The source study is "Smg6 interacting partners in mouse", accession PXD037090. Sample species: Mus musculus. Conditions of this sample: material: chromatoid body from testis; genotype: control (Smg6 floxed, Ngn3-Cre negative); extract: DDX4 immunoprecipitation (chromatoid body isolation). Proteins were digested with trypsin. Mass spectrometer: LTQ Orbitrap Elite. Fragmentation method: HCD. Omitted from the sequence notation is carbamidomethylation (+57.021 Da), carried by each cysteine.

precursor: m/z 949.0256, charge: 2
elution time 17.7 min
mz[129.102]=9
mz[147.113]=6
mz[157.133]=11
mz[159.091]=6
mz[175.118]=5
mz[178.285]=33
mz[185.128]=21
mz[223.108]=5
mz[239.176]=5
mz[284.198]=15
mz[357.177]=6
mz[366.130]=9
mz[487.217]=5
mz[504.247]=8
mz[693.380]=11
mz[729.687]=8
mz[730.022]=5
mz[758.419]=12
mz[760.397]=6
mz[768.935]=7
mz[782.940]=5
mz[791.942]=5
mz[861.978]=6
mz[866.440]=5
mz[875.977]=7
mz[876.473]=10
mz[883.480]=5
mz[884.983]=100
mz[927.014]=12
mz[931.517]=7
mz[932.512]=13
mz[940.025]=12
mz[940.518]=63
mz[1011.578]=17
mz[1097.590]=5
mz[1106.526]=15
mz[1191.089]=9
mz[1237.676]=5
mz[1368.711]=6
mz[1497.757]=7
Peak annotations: y1 +K = 147.113, y6 = 758.419, y8 +PR = 1011.578, y11²⁺ +MSR = 693.380, b2 +AL = 185.128, b3 +V = 284.198, b14²⁺ = 782.940, b15²⁺ +W = 875.977, y1-H2O = 129.102, y10-NH3 = 1237.676, y11-NH3 = 1368.711, y12-NH3 = 1497.757, a2 = 157.133, p-H2O²⁺ = 940.025, p-NH3²⁺ = 940.518, immonium W = 159.091, b15²⁺ 13C = 876.473
ID: ALVVEMSRPRPLNTWK 90%
Mods: none
Elemental formula: C85H141N25O22S
Monoisotopic mass: 1896.0404 Da
Mass error: -2.0 ppm
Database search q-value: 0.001
Order not fixed by the main ion series: A1-L2, V4-E5, M6-R8, P9-R10, P11-T14